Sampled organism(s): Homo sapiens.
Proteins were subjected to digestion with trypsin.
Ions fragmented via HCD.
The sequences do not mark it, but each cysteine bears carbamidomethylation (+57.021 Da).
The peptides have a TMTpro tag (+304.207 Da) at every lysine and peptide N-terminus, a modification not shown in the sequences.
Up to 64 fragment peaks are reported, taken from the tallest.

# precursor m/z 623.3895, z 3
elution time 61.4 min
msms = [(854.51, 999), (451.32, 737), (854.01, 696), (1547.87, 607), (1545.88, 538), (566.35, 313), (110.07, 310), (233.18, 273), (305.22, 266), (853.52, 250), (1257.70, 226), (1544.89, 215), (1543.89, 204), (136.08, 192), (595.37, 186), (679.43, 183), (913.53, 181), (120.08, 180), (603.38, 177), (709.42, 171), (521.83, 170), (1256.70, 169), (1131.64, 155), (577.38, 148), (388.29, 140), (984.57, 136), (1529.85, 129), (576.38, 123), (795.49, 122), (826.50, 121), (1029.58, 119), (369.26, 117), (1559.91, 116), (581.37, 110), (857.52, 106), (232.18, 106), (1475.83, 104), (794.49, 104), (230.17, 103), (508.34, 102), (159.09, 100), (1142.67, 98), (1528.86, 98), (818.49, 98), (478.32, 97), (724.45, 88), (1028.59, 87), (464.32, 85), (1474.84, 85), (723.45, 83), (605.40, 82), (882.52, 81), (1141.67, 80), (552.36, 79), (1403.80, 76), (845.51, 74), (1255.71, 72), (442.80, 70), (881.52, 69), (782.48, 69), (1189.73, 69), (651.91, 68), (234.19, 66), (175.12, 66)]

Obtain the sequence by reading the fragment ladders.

With a charge of 3+, the precursor at m/z 623.3895 amounts to 1867.147 Da as a neutral molecule.

Reading the y ions from the C-terminus, with water plus a proton (19.018) as the start:
y1 451.32: +432.30 = K(+304.21)
y2 566.35: +115.03 = D
y3 679.43: +113.08 = L/I
y4 826.50: +147.07 = F
y5 913.53: +87.03 = S
y6 984.57: +71.04 = A
y7 1131.64: +147.07 = F
Beyond the last y ion, up to the whole peptide (MH+): 736.51 = K(+304.21) with the terminal +304.21

KFASFIDK, calculated mass 1867.139 Da, is the peptide that was matched. The mass differences alone cannot distinguish L from I.

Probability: 99%
Assignments:
- Imm-F, 120.08
- whole tag, 305.22
- b1^2+, 369.26
- b2^2+, 442.80
- y1, 451.32
- b3^2+, 478.32
- b4^2+, 521.83
- y2, 566.35
- b5^2+, 595.37
- b6^2+, 651.91
- y3, 679.43
- b7^2+, 709.42
- y4, 826.50
- y5, 913.53
- y6, 984.57
- y7, 1131.64
- b5, 1189.73